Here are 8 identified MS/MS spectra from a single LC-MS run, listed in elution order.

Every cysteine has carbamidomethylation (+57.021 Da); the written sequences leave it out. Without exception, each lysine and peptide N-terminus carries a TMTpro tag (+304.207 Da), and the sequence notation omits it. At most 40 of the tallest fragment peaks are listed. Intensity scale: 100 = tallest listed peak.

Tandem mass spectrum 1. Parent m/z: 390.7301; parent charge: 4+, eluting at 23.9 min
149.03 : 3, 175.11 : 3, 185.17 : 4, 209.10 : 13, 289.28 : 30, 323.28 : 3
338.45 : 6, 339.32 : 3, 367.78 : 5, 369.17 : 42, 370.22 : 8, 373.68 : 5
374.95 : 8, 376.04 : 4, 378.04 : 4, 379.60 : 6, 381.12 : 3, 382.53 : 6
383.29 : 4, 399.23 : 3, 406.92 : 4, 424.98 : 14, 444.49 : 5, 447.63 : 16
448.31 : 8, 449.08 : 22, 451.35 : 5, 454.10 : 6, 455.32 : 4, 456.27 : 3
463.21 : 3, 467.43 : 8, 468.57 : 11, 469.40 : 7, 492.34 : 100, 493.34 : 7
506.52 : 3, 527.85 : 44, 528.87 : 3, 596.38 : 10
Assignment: KMDAHPPR (confident, 98%)
Explained peaks:
149.03 : 3 ?, 175.11 : 3 y1, 185.17 : 4 ?, 209.10 : 13 ?, 289.28 : 30 y5^2+, 323.28 : 3 ?
338.45 : 6 ?, 339.32 : 3 ?, 367.78 : 5 ?, 369.17 : 42 y3, 370.22 : 8 y3 isotope, 373.68 : 5 ?
374.95 : 8 ?, 376.04 : 4 ?, 378.04 : 4 ?, 379.60 : 6 ?, 381.12 : 3 ?, 382.53 : 6 ?
383.29 : 4 ?, 399.23 : 3 ?, 406.92 : 4 ?, 424.98 : 14 ?, 444.49 : 5 ?, 447.63 : 16 ?
448.31 : 8 ?, 449.08 : 22 ?, 451.35 : 5 ?, 454.10 : 6 ?, 455.32 : 4 ?, 456.27 : 3 ?
463.21 : 3 ?, 467.43 : 8 ?, 468.57 : 11 ?, 469.40 : 7 ?, 492.34 : 100 b3^2+, 493.34 : 7 ?
506.52 : 3 ?, 527.85 : 44 b4^2+, 528.87 : 3 ?, 596.38 : 10 b5^2+

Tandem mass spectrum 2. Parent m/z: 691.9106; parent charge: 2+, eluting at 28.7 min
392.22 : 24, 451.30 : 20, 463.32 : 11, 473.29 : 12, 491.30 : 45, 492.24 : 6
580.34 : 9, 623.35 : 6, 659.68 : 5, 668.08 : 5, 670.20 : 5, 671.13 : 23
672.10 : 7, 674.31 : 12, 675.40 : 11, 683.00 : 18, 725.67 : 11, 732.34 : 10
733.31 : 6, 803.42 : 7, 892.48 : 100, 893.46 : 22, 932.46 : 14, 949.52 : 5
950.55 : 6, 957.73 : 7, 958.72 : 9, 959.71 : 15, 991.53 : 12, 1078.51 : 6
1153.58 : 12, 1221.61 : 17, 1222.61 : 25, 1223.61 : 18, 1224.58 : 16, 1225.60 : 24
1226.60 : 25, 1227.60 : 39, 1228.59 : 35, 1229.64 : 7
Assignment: SVPSQEK (confident, 99%)
Explained peaks:
392.22 : 24 b1, 451.30 : 20 y1, 463.32 : 11 a2, 473.29 : 12 b2-18, 491.30 : 45 b2, 492.24 : 6 b2 isotope
580.34 : 9 y2, 623.35 : 6 ?, 659.68 : 5 ?, 668.08 : 5 ?, 670.20 : 5 ?, 671.13 : 23 ?
672.10 : 7 ?, 674.31 : 12 ?, 675.40 : 11 b4, 683.00 : 18 precursor-18^2+, 725.67 : 11 ?, 732.34 : 10 ?
733.31 : 6 ?, 803.42 : 7 b5, 892.48 : 100 y5, 893.46 : 22 y5 isotope, 932.46 : 14 b6, 949.52 : 5 ?
950.55 : 6 ?, 957.73 : 7 ?, 958.72 : 9 ?, 959.71 : 15 ?, 991.53 : 12 y6, 1078.51 : 6 ?
1153.58 : 12 ?, 1221.61 : 17 ?, 1222.61 : 25 ?, 1223.61 : 18 ?, 1224.58 : 16 ?, 1225.60 : 24 ?
1226.60 : 25 ?, 1227.60 : 39 ?, 1228.59 : 35 ?, 1229.64 : 7 ?

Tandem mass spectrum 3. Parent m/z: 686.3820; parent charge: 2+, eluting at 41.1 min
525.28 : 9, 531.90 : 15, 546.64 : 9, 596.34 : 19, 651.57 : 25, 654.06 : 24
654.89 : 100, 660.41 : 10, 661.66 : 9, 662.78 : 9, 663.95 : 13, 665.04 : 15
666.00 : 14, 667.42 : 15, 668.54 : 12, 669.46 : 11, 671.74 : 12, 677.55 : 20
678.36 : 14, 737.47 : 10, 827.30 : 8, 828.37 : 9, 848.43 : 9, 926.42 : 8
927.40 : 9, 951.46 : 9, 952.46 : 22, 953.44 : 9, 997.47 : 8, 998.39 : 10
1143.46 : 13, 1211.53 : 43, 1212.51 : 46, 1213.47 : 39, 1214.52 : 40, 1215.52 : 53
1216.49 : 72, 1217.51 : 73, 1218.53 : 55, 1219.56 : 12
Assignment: GYSTNVASLR (fairly confident, 90%)
Explained peaks:
525.28 : 9 b2, 531.90 : 15 ?, 546.64 : 9 ?, 596.34 : 19 ?, 651.57 : 25 ?, 654.06 : 24 ?
654.89 : 100 ?, 660.41 : 10 ?, 661.66 : 9 ?, 662.78 : 9 ?, 663.95 : 13 ?, 665.04 : 15 ?
666.00 : 14 ?, 667.42 : 15 ?, 668.54 : 12 ?, 669.46 : 11 ?, 671.74 : 12 ?, 677.55 : 20 precursor-18^2+
678.36 : 14 ?, 737.47 : 10 ?, 827.30 : 8 b5, 828.37 : 9 ?, 848.43 : 9 ?, 926.42 : 8 b6
927.40 : 9 ?, 951.46 : 9 ?, 952.46 : 22 ?, 953.44 : 9 ?, 997.47 : 8 b7, 998.39 : 10 ?
1143.46 : 13 ?, 1211.53 : 43 ?, 1212.51 : 46 ?, 1213.47 : 39 ?, 1214.52 : 40 ?, 1215.52 : 53 ?
1216.49 : 72 ?, 1217.51 : 73 ?, 1218.53 : 55 ?, 1219.56 : 12 ?

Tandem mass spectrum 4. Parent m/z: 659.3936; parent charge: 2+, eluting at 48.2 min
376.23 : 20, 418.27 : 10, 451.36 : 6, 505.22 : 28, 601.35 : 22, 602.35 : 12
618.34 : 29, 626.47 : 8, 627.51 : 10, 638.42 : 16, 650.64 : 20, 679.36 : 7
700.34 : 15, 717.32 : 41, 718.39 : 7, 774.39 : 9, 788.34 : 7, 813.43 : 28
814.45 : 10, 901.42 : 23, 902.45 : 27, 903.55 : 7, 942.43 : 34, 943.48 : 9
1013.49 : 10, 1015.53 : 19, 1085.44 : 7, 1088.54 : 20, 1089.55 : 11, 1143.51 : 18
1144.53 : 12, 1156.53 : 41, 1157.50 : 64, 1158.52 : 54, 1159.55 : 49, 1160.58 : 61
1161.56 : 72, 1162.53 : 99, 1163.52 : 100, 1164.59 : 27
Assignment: AELVGQLQR (confident, 99%)
Explained peaks:
376.23 : 20 b1, 418.27 : 10 ?, 451.36 : 6 ?, 505.22 : 28 b2, 601.35 : 22 y5, 602.35 : 12 y5 isotope
618.34 : 29 b3, 626.47 : 8 ?, 627.51 : 10 ?, 638.42 : 16 ?, 650.64 : 20 precursor-18^2+, 679.36 : 7 ?
700.34 : 15 y6, 717.32 : 41 b4, 718.39 : 7 b4 isotope, 774.39 : 9 b5, 788.34 : 7 ?, 813.43 : 28 y7
814.45 : 10 y7 isotope, 901.42 : 23 ?, 902.45 : 27 b6, 903.55 : 7 b6 isotope, 942.43 : 34 y8, 943.48 : 9 y8 isotope
1013.49 : 10 ?, 1015.53 : 19 b7, 1085.44 : 7 ?, 1088.54 : 20 ?, 1089.55 : 11 ?, 1143.51 : 18 b8
1144.53 : 12 b8 isotope, 1156.53 : 41 ?, 1157.50 : 64 ?, 1158.52 : 54 ?, 1159.55 : 49 ?, 1160.58 : 61 ?
1161.56 : 72 ?, 1162.53 : 99 ?, 1163.52 : 100 ?, 1164.59 : 27 ?

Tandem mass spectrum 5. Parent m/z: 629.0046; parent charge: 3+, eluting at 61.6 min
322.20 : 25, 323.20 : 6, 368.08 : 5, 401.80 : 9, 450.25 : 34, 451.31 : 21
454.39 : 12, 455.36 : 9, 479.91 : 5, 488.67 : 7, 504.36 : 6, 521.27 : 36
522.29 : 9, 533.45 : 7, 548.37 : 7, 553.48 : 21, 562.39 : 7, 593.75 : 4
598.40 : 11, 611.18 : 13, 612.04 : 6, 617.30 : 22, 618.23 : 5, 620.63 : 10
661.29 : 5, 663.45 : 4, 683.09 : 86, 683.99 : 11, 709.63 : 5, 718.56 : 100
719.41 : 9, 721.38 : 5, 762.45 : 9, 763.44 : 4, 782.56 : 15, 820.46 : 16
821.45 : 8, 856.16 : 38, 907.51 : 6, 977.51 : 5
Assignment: ESISVSSEQLAQFR (confident, 99%)
Explained peaks:
322.20 : 25 y2, 323.20 : 6 ?, 368.08 : 5 ?, 401.80 : 9 ?, 450.25 : 34 y3, 451.31 : 21 ?
454.39 : 12 b6^2+, 455.36 : 9 ?, 479.91 : 5 ?, 488.67 : 7 ?, 504.36 : 6 ?, 521.27 : 36 y4 or b2
522.29 : 9 ?, 533.45 : 7 y9^2+, 548.37 : 7 ?, 553.48 : 21 b8-18^2+, 562.39 : 7 b8^2+, 593.75 : 4 ?
598.40 : 11 ?, 611.18 : 13 ?, 612.04 : 6 ?, 617.30 : 22 ?, 618.23 : 5 ?, 620.63 : 10 ?
661.29 : 5 ?, 663.45 : 4 ?, 683.09 : 86 y12^2+ or b10^2+, 683.99 : 11 ?, 709.63 : 5 ?, 718.56 : 100 b11^2+
719.41 : 9 ?, 721.38 : 5 b4, 762.45 : 9 y6, 763.44 : 4 y6 isotope, 782.56 : 15 b12^2+, 820.46 : 16 b5
821.45 : 8 b5 isotope, 856.16 : 38 b13^2+, 907.51 : 6 b6, 977.51 : 5 ?

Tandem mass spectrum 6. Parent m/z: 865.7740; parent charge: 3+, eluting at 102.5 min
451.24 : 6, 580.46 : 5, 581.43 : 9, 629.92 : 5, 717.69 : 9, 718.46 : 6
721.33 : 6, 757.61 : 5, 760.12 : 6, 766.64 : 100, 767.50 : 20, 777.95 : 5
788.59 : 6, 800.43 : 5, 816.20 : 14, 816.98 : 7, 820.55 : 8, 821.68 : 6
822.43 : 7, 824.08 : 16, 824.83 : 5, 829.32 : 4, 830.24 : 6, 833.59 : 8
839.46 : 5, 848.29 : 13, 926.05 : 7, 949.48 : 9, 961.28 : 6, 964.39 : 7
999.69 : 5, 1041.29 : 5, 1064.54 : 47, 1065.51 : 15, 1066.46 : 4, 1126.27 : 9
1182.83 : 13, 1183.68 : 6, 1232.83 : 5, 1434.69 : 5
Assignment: LSSEVEDPPPYLMMDELLGR (fairly confident, 90%)
Explained peaks:
451.24 : 6 ?, 580.46 : 5 ?, 581.43 : 9 b8^2+, 629.92 : 5 ?, 717.69 : 9 y12^2+, 718.46 : 6 ?
721.33 : 6 b4, 757.61 : 5 ?, 760.12 : 6 b11^2+, 766.64 : 100 y13^2+, 767.50 : 20 ?, 777.95 : 5 ?
788.59 : 6 ?, 800.43 : 5 ?, 816.20 : 14 b12^2+ or y7-17, 816.98 : 7 ?, 820.55 : 8 b5, 821.68 : 6 ?
822.43 : 7 ?, 824.08 : 16 y14^2+, 824.83 : 5 ?, 829.32 : 4 ?, 830.24 : 6 ?, 833.59 : 8 y7
839.46 : 5 ?, 848.29 : 13 ?, 926.05 : 7 ?, 949.48 : 9 b6, 961.28 : 6 ?, 964.39 : 7 y8
999.69 : 5 ?, 1041.29 : 5 ?, 1064.54 : 47 b7, 1065.51 : 15 b7 isotope, 1066.46 : 4 ?, 1126.27 : 9 b17^2+
1182.83 : 13 b18^2+, 1183.68 : 6 ?, 1232.83 : 5 ?, 1434.69 : 5 y12

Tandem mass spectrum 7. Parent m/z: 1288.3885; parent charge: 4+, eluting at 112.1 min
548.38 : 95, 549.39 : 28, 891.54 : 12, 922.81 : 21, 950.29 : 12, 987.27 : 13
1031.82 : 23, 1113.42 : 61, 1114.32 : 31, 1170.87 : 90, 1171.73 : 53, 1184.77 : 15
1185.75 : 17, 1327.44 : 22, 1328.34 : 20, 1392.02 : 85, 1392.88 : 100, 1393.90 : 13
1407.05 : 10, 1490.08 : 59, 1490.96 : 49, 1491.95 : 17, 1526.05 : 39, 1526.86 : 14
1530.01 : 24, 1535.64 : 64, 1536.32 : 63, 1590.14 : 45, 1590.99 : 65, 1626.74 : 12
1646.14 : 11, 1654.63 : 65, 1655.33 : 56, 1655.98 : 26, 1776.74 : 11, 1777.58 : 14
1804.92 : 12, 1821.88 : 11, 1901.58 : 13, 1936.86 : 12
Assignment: ITVEEALAHPYLEQYYDPTDEPVAEEPFTFAM(ox)ELDDLPK (fairly confident, 90%)
Explained peaks:
548.38 : 95 y2, 549.39 : 28 y2 isotope, 891.54 : 12 y5, 922.81 : 21 y13^2+, 950.29 : 12 b14^2+, 987.27 : 13 y14^2+
1031.82 : 23 b15^2+, 1113.42 : 61 b16^2+, 1114.32 : 31 ?, 1170.87 : 90 b17^2+, 1171.73 : 53 ?, 1184.77 : 15 ?
1185.75 : 17 ?, 1327.44 : 22 b20^2+, 1328.34 : 20 ?, 1392.02 : 85 b21^2+, 1392.88 : 100 ?, 1393.90 : 13 ?
1407.05 : 10 ?, 1490.08 : 59 b23^2+, 1490.96 : 49 ?, 1491.95 : 17 ?, 1526.05 : 39 ?, 1526.86 : 14 ?
1530.01 : 24 ?, 1535.64 : 64 ?, 1536.32 : 63 ?, 1590.14 : 45 b25^2+, 1590.99 : 65 ?, 1626.74 : 12 y25^2+
1646.14 : 11 ?, 1654.63 : 65 b26^2+, 1655.33 : 56 ?, 1655.98 : 26 ?, 1776.74 : 11 b28^2+, 1777.58 : 14 ?
1804.92 : 12 ?, 1821.88 : 11 ?, 1901.58 : 13 ?, 1936.86 : 12 ?

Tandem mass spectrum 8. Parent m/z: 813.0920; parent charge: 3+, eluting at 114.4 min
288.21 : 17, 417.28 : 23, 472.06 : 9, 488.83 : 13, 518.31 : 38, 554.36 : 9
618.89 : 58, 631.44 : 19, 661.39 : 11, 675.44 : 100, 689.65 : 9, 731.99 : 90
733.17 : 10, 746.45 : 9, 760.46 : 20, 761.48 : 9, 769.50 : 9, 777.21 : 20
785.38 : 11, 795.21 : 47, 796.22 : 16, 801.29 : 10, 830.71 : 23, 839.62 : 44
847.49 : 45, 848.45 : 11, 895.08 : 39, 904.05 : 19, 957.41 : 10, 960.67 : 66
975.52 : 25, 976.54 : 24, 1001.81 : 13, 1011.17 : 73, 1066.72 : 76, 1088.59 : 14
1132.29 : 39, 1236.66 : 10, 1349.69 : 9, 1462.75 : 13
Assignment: DLQWEMELLQSELTELR (confident, 99%)
Explained peaks:
288.21 : 17 y2, 417.28 : 23 y3, 472.06 : 9 ?, 488.83 : 13 ?, 518.31 : 38 y4, 554.36 : 9 b6^2+
618.89 : 58 b7^2+, 631.44 : 19 y5, 661.39 : 11 b3, 675.44 : 100 b8^2+, 689.65 : 9 ?, 731.99 : 90 ?
733.17 : 10 ?, 746.45 : 9 ?, 760.46 : 20 y6, 761.48 : 9 y6 isotope, 769.50 : 9 ?, 777.21 : 20 ?
785.38 : 11 ?, 795.21 : 47 ?, 796.22 : 16 ?, 801.29 : 10 ?, 830.71 : 23 b11-18^2+, 839.62 : 44 b11^2+
847.49 : 45 y7 or b4, 848.45 : 11 ?, 895.08 : 39 b12-18^2+, 904.05 : 19 b12^2+, 957.41 : 10 ?, 960.67 : 66 b13^2+
975.52 : 25 y8, 976.54 : 24 ?, 1001.81 : 13 ?, 1011.17 : 73 b14^2+, 1066.72 : 76 b15-18^2+, 1088.59 : 14 y9
1132.29 : 39 b16^2+, 1236.66 : 10 b7, 1349.69 : 9 b8, 1462.75 : 13 b9

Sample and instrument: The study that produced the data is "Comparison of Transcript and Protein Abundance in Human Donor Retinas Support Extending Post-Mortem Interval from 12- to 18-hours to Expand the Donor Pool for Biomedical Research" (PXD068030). The origin of the sample is Homo sapiens. The protease used was trypsin. Fragment spectra were generated by CID and measured on Orbitrap Eclipse. Fragment m/z values are accurate only to about 0.5.